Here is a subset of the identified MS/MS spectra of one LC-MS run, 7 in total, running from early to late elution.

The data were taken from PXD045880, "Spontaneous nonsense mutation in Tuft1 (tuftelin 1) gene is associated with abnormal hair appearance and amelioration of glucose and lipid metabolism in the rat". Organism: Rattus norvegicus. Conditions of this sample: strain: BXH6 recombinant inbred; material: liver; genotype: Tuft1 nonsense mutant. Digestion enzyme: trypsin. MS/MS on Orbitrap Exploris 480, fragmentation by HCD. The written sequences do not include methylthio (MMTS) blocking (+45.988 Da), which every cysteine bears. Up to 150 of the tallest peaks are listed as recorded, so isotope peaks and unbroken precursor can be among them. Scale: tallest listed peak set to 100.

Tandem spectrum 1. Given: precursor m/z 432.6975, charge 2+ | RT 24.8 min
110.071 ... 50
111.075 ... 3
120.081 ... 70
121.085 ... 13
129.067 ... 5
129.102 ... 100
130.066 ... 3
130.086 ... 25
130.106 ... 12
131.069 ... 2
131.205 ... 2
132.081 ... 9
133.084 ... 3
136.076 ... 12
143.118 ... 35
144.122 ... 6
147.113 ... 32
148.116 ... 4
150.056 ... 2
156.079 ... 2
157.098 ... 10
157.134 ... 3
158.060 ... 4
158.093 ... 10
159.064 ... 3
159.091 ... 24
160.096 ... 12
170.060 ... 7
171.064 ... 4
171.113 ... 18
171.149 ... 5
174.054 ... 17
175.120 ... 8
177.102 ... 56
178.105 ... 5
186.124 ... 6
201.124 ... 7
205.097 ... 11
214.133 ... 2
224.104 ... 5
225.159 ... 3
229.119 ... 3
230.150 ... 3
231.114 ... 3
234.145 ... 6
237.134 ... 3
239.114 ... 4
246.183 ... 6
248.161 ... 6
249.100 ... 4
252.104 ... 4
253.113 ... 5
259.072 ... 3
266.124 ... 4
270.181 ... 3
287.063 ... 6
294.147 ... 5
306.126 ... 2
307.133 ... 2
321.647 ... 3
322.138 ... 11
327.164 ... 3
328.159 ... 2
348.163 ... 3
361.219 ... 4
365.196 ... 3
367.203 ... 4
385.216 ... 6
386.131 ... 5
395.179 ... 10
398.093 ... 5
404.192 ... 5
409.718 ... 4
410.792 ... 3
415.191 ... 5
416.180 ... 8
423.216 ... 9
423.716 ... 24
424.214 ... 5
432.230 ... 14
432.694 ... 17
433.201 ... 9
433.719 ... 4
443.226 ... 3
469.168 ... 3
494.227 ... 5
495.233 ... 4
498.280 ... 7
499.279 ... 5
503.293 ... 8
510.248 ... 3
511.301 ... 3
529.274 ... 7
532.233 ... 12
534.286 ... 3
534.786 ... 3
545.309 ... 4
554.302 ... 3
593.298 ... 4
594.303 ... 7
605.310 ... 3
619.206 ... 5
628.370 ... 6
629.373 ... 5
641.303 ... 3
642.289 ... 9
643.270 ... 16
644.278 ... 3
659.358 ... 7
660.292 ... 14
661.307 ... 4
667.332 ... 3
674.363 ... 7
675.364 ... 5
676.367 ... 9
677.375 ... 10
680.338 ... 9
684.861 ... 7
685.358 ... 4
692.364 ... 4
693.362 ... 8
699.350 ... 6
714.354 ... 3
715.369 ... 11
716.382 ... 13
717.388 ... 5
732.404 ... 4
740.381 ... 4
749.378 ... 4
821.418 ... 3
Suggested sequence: GFQHCVK (99%)
Monoisotopic mass: 863.3782 Da
Intensity explained: 43%
Observed mass: 863.380 Da
Fragment matches:
110.071: immonium H
111.075: immonium H isotope
120.081: immonium F
121.085: immonium F isotope
129.102: y1-H2O
130.086: y1-NH3
130.106: y1-H2O isotope
147.113: y1
148.116: y1 isotope
177.102: a2
178.105: a2 isotope
205.097: b2
246.183: y2
322.138: y5-NH3^2
386.131: internal HCV
395.179: y3
404.192: y6^2
432.694: prec^2
532.233: y4
619.206: b5
643.270: y5-NH3
644.278: y5-NH3 isotope
660.292: y5

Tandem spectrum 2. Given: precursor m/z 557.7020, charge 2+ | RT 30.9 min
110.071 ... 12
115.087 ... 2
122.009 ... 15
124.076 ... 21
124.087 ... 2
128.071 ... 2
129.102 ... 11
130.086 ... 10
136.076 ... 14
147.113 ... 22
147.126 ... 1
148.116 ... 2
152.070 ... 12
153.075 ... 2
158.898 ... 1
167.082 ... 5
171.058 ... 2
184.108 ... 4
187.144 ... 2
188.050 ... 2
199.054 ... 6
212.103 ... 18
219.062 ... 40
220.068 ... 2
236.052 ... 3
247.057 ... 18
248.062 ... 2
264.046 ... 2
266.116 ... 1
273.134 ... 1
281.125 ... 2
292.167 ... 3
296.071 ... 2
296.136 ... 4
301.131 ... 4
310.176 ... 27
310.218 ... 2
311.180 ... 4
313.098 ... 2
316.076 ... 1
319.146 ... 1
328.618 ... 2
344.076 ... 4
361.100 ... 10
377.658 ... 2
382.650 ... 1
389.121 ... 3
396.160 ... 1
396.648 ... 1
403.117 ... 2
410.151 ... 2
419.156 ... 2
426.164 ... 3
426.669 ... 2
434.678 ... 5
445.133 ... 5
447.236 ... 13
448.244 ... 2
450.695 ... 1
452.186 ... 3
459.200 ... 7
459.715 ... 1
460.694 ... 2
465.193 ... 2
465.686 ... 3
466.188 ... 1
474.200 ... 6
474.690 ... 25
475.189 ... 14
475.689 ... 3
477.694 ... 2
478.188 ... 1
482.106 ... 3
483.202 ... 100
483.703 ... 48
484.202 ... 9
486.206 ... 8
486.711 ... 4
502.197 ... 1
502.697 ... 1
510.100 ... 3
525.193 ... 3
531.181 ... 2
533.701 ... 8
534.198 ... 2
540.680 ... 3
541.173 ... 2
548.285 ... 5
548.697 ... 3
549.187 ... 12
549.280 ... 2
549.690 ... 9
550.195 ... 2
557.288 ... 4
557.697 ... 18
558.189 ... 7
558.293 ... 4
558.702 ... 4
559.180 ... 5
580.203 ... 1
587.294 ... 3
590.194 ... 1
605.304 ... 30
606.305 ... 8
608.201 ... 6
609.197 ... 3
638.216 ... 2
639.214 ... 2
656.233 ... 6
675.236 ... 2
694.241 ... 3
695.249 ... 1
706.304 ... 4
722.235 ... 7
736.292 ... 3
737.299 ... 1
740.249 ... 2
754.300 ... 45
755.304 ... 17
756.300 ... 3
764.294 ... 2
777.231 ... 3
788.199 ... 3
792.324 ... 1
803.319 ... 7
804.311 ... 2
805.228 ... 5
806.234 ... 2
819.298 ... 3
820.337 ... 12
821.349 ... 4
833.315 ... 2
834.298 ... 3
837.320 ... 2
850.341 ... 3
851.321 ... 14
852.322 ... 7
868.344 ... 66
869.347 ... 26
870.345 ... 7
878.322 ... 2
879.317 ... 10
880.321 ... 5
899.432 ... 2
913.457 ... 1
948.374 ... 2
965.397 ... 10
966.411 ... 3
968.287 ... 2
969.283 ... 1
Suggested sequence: CPNCGTHYK (99%)
Monoisotopic mass: 1113.3864 Da
Intensity explained: 75%
Observed mass: 1113.389 Da
Fragment matches:
110.071: immonium H
122.009: a1
129.102: y1-H2O
130.086: y1-NH3
136.076: immonium Y
147.113: y1
148.116: y1 isotope
184.108: internal PN-CO
212.103: internal PN
219.062: a2
220.068: a2 isotope
236.052: internal NC-CO
247.057: b2
248.062: b2 isotope
264.046: internal NC
273.134: internal HY-CO
292.167: y2-H2O
296.136: internal GTH
301.131: internal HY
310.176: y2
311.180: y2 isotope
344.076: b3-NH3
361.100: b3
377.658: y6^2
403.117: b7^2
426.164: y7-NH3^2
426.669: y7-NH3^2 isotope
434.678: y7^2
445.133: internal CGTH
447.236: y3
448.244: y3 isotope
459.200: internal GTHY
474.200: y8-H2O^2
474.690: y8-NH3^2
475.189: y8-NH3^2 isotope
475.689: y8-NH3^2 2nd isotope
482.106: a4
483.202: y8^2
483.703: y8^2 isotope
484.202: y8^2 2nd isotope
510.100: b4
548.285: y4
548.697: prec-H2O^2
549.187: prec-NH3^2
549.690: prec-NH3^2 isotope
550.195: prec-NH3^2 2nd isotope
557.697: prec^2
587.294: y5-H2O
605.304: y5
606.305: y5 isotope
656.233: internal PNCGTH
736.292: y6-H2O
737.299: y6-H2O isotope
754.300: y6
755.304: y6 isotope
777.231: a7
788.199: b7-NH3
805.228: b7
806.234: b7 isotope
850.341: y7-H2O
851.321: y7-NH3
852.322: y7-NH3 isotope
868.344: y7
869.347: y7 isotope
870.345: y7 2nd isotope
948.374: y8-NH3
965.397: y8
968.287: b8
969.283: b8 isotope

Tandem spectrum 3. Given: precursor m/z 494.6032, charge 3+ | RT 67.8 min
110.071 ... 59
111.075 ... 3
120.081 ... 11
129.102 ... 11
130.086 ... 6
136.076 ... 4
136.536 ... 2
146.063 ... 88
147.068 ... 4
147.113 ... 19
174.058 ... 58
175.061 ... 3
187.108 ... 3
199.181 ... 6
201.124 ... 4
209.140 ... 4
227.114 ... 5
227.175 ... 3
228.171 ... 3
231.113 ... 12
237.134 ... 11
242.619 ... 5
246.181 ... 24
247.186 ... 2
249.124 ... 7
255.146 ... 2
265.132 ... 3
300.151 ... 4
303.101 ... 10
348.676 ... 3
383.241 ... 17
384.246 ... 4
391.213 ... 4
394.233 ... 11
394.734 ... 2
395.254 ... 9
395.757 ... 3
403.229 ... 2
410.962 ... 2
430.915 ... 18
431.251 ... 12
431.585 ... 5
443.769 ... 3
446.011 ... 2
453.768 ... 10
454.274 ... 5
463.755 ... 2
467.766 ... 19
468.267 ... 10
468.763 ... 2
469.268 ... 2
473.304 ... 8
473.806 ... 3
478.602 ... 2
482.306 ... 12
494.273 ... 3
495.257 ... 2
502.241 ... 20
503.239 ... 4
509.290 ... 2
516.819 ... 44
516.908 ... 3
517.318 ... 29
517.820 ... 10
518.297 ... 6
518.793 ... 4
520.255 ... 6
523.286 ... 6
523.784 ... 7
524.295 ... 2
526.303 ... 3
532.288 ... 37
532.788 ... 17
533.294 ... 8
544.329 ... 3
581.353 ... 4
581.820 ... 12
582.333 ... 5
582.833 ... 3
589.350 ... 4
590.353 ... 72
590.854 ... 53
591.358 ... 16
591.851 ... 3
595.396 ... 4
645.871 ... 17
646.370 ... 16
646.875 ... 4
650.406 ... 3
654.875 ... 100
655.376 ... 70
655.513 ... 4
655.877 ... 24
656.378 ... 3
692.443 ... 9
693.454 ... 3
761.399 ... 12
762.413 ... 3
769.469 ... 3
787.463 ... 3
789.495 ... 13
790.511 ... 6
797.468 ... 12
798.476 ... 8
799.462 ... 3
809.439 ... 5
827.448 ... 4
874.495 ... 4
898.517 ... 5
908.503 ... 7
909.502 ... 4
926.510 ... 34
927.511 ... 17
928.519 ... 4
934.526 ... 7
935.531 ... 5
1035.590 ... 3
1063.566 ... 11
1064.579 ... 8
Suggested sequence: [Acetyl]-MEFSRPPLVHVK (99%)
Monoisotopic mass: 1480.7861 Da
Intensity explained: 63%
Observed mass: 1480.788 Da
Fragment matches:
110.071: immonium H
111.075: immonium H isotope
120.081: immonium F
129.102: y1-H2O
130.086: y1-NH3
146.063: a1
147.068: a1 isotope
147.113: y1
174.058: b1
175.061: b1 isotope
209.140: internal VH-CO
228.171: y2-H2O
237.134: internal VH
246.181: y2
247.186: y2 isotope
303.101: b2
383.241: y3
384.246: y3 isotope
395.254: y7^2
395.757: y7^2 isotope
473.304: y8^2
473.806: y8^2 isotope
482.306: y4
516.819: y9^2
517.318: y9^2 isotope
517.820: y9^2 2nd isotope
520.255: internal EFSR
581.353: y10-H2O^2
590.353: y10^2
590.854: y10^2 isotope
591.358: y10^2 2nd isotope
595.396: y5
645.871: y11-H2O^2
646.370: y11-H2O^2 isotope
646.875: y11-H2O^2 2nd isotope
654.875: y11^2
655.376: y11^2 isotope
655.877: y11^2 2nd isotope
656.378: y11^2 3rd isotope
692.443: y6
789.495: y7

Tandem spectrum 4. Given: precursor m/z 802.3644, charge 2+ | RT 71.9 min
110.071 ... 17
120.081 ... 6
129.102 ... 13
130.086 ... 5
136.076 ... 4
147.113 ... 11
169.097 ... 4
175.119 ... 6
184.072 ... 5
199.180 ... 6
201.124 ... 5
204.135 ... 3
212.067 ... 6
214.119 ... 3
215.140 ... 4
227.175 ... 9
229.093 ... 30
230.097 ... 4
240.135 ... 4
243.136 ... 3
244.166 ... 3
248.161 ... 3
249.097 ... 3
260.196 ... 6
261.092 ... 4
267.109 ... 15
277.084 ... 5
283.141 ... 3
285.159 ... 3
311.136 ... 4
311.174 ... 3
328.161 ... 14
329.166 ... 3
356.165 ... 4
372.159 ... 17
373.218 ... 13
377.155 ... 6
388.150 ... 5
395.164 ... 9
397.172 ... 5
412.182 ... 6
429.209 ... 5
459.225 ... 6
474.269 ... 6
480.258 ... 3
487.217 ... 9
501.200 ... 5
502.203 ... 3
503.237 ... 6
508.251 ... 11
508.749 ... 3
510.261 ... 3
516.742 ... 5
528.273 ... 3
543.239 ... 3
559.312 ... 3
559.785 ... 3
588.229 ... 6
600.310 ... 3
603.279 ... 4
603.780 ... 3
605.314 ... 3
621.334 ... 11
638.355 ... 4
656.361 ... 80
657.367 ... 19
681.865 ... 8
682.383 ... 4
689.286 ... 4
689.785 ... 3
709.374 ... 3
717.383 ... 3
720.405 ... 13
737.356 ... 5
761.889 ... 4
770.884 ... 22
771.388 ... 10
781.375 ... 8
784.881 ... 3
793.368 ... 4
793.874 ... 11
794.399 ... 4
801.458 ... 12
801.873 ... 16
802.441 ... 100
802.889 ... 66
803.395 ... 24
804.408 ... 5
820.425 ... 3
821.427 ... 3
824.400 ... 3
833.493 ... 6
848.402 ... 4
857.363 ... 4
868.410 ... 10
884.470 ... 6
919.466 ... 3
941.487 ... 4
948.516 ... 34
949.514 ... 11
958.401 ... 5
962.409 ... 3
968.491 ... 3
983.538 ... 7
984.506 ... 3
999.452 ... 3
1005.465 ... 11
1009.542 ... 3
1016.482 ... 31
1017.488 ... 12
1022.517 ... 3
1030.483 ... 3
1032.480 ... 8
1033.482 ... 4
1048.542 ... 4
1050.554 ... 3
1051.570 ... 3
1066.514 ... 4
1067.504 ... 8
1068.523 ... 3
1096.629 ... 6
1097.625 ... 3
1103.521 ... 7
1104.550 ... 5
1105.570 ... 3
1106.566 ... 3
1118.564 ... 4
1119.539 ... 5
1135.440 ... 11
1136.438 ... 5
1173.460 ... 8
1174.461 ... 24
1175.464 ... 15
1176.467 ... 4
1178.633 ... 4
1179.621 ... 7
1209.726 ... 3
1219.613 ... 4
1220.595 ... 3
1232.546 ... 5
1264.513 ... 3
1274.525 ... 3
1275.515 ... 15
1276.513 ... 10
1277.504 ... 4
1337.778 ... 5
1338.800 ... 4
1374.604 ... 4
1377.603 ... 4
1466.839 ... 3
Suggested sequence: [Gln->pyro-Glu]-QLM[Oxidation]ESPANEMTPTR (90%)
Monoisotopic mass: 1602.7018 Da
Intensity explained: 10%
Observed mass: 1602.714 Da
Fragment matches:
175.119: y1
372.159: b3
373.218: y3
474.269: y4
501.200: b4
502.203: b4 isotope
588.229: b5
605.314: y5
793.368: prec-H2O^2
848.402: y7
999.452: y9-NH3
1016.482: y9
1017.488: y9 isotope
1103.521: y10
1232.546: y11

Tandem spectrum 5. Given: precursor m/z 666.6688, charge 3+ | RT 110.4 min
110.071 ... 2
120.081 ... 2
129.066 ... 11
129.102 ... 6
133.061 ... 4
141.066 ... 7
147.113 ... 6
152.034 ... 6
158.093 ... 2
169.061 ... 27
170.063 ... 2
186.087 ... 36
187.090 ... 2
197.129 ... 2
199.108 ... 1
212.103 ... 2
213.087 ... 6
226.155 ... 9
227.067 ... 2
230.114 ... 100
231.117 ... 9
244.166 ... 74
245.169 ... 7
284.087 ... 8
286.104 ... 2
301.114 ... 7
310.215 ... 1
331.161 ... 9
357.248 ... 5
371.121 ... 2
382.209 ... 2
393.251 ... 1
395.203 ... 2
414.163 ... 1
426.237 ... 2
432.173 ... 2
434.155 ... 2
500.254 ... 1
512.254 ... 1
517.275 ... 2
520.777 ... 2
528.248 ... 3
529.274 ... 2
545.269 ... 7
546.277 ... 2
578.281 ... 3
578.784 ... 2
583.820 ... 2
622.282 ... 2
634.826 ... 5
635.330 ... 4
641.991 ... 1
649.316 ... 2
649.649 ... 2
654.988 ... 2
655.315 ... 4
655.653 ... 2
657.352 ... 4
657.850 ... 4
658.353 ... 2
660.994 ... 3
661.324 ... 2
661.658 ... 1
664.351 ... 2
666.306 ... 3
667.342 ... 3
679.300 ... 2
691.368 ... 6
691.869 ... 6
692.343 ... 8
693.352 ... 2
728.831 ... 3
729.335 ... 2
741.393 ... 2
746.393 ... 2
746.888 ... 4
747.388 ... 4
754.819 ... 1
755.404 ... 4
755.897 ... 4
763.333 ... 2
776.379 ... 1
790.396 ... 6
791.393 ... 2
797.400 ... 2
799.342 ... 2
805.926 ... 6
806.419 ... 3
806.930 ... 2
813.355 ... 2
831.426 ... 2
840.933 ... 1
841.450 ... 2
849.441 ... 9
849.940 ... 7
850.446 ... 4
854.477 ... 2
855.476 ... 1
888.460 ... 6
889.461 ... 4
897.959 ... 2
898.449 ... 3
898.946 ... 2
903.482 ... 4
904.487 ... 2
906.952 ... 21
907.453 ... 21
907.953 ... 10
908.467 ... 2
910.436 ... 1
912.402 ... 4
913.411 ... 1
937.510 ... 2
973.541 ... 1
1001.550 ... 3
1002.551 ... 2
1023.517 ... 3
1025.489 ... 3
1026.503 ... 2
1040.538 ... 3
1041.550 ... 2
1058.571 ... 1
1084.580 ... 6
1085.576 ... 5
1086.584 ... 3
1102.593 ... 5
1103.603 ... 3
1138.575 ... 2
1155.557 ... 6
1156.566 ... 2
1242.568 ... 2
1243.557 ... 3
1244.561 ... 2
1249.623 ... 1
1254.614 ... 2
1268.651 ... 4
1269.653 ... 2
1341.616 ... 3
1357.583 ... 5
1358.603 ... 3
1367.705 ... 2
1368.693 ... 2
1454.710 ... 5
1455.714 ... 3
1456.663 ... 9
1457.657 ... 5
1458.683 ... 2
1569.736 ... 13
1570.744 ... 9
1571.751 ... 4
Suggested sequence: GQDSTQLLDHLCANVIPK (99%)
Monoisotopic mass: 1996.9710 Da
Intensity explained: 64%
Observed mass: 1996.985 Da
Fragment matches:
110.071: immonium H
129.102: y1-H2O
147.113: y1
158.093: a2
169.061: b2-NH3
170.063: b2-NH3 isotope
186.087: b2
187.090: b2 isotope
212.103: internal TQ-H2O
226.155: y2-H2O
230.114: internal TQ
231.117: internal TQ isotope
244.166: y2
245.169: y2 isotope
284.087: b3-NH3
301.114: b3
310.215: internal VIP
357.248: y3
371.121: b4-NH3
432.173: internal QDST
434.155: internal CANV
512.254: y9-NH3^2
520.777: y9^2
578.281: y10^2
578.784: y10^2 isotope
634.826: y11^2
635.330: y11^2 isotope
660.994: prec-NH3^3
661.324: prec-NH3^3 isotope
661.658: prec-NH3^3 2nd isotope
679.300: b12^2
691.368: y12^2
691.869: y12^2 isotope
746.393: y13-H2O^2
746.888: y13-NH3^2
747.388: y13-NH3^2 isotope
755.404: y13^2
763.333: b14-NH3^2
790.396: y7
791.393: y7 isotope
797.400: y14-NH3^2
805.926: y14^2
840.933: y15-NH3^2
849.441: y15^2
849.940: y15^2 isotope
850.446: y15^2 2nd isotope
897.959: y16-H2O^2
898.449: y16-NH3^2
898.946: y16-NH3^2 isotope
903.482: y8
904.487: y8 isotope
906.952: y16^2
907.453: y16^2 isotope
907.953: y16^2 2nd isotope
1023.517: y9-NH3
1040.538: y9
1041.550: y9 isotope
1155.557: y10
1156.566: y10 isotope
1268.651: y11
1269.653: y11 isotope
1357.583: b12

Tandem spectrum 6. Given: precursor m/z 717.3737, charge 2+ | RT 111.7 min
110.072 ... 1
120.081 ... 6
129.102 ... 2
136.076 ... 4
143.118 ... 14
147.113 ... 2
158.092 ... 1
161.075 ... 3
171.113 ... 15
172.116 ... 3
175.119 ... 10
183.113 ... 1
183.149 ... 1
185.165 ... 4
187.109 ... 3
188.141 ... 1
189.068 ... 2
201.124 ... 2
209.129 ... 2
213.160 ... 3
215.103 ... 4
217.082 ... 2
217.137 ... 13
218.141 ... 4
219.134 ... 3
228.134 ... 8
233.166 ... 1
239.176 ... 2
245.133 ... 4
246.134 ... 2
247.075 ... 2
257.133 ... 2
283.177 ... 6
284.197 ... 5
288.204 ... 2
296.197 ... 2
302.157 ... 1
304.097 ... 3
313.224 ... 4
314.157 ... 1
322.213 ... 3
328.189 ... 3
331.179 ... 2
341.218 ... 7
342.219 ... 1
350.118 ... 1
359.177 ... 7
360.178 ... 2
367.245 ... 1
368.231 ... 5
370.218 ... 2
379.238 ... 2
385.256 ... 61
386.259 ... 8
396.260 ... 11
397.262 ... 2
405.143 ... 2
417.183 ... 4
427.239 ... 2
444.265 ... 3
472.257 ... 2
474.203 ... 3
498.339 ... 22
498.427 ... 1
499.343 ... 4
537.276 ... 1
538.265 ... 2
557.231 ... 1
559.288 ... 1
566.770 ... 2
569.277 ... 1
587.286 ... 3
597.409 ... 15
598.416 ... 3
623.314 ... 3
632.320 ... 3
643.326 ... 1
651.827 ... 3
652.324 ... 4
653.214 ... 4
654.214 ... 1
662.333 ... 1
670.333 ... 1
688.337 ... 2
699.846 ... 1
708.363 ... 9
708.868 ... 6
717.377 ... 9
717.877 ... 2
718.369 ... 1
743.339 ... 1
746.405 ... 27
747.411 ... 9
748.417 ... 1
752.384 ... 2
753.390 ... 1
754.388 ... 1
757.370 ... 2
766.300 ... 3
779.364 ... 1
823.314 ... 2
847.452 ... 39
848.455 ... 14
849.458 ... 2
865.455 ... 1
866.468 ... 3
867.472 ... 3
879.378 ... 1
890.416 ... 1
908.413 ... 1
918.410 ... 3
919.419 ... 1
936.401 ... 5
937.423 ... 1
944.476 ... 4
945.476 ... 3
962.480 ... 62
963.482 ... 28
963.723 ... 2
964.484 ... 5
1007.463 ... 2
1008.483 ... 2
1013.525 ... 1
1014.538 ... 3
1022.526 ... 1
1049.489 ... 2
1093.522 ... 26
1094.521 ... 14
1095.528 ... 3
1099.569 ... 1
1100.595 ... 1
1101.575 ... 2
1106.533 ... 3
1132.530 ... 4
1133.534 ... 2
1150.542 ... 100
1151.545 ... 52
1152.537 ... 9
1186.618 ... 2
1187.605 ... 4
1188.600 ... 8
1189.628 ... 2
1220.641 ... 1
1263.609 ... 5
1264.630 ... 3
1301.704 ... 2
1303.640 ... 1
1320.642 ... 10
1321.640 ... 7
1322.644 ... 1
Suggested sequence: LGIGMDTCVIPLR (99%)
Monoisotopic mass: 1432.7240 Da
Intensity explained: 76%
Observed mass: 1432.733 Da
Fragment matches:
143.118: a2
158.092: y1-NH3
161.075: internal GM-CO
171.113: b2
172.116: b2 isotope
175.119: y1
185.165: internal VI-CO
189.068: internal GM
213.160: internal VI
217.082: internal DT
228.134: internal GIG
247.075: internal MD
284.197: b3
288.204: y2
304.097: internal GMD
313.224: a4
341.218: b4
342.219: b4 isotope
350.118: internal TCV
359.177: internal GIGM
360.178: internal GIGM isotope
367.245: y3-H2O
368.231: y3-NH3
385.256: y3
386.259: y3 isotope
405.143: internal GMDT
417.183: internal IGMD
444.265: a5
472.257: b5
498.339: y4
499.343: y4 isotope
559.288: a6
566.770: y10-H2O^2
569.277: b6-H2O
587.286: b6
597.409: y5
598.416: y5 isotope
623.314: y11-H2O^2
632.320: y11^2
651.827: y12-H2O^2
652.324: y12-H2O^2 isotope
688.337: b7
708.363: prec-H2O^2
708.868: prec-H2O^2 isotope
746.405: y6
747.411: y6 isotope
748.417: y6 2nd isotope
847.452: y7
848.455: y7 isotope
849.458: y7 2nd isotope
936.401: b9
944.476: y8-H2O
945.476: y8-H2O isotope
962.480: y8
963.482: y8 isotope
964.484: y8 2nd isotope
1049.489: b10
1093.522: y9
1094.521: y9 isotope
1095.528: y9 2nd isotope
1132.530: y10-H2O
1133.534: y10-H2O isotope
1150.542: y10
1151.545: y10 isotope
1320.642: y12
1321.640: y12 isotope
1322.644: y12 2nd isotope

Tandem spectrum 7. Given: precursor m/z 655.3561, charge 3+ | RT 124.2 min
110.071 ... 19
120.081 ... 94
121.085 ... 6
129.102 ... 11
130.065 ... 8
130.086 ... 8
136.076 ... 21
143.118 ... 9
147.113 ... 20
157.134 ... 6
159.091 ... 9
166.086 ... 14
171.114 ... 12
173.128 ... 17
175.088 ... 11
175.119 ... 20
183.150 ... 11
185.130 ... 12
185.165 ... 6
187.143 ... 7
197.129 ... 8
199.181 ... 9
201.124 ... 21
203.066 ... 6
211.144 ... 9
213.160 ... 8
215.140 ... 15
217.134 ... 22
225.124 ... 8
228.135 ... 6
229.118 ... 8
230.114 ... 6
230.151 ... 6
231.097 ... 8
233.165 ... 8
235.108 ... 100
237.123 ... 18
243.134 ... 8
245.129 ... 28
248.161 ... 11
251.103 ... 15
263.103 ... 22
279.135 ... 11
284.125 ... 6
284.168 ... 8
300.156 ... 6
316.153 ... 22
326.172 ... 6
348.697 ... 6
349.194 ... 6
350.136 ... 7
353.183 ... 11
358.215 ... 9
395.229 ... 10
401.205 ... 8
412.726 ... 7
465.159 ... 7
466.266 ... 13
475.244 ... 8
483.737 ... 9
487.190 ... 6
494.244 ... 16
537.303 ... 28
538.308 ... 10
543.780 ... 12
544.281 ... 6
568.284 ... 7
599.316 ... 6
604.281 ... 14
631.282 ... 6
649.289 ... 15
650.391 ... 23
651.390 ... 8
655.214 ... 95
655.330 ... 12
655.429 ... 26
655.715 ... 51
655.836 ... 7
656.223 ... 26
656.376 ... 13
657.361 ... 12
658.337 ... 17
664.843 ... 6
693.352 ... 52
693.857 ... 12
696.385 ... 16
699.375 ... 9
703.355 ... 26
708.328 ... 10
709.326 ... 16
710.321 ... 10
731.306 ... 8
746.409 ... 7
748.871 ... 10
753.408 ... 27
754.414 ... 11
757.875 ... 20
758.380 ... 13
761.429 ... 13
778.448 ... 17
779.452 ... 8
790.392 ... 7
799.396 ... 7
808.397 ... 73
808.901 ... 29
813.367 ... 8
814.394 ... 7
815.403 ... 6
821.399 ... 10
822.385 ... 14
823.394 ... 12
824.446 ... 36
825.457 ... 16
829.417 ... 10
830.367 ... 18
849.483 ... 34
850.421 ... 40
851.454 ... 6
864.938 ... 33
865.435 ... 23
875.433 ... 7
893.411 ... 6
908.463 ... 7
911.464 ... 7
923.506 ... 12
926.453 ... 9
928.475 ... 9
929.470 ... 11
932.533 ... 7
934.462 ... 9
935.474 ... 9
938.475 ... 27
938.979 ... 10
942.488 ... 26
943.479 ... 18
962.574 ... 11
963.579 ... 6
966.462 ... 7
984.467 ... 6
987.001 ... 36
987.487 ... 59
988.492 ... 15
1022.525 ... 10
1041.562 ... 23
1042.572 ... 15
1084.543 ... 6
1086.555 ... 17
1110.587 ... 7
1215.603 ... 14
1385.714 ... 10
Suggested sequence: ELQQSLDSTLAQLAAFTK (90%)
Monoisotopic mass: 1963.0262 Da
Intensity explained: 17%
Observed mass: 1963.046 Da
Fragment matches:
120.081: immonium F
121.085: immonium F isotope
129.102: y1-H2O
130.086: y1-NH3
147.113: y1
215.140: a2
225.124: b2-H2O
230.151: y2-H2O
243.134: b2
248.161: y2
353.183: b3-H2O
395.229: y3
466.266: y4
537.303: y5
538.308: y5 isotope
650.391: y6
651.390: y6 isotope
699.375: b6
761.429: y7-NH3
778.448: y7
779.452: y7 isotope
814.394: b7
815.403: b7 isotope
849.483: y8
962.574: y9
963.579: y9 isotope
984.467: b9-H2O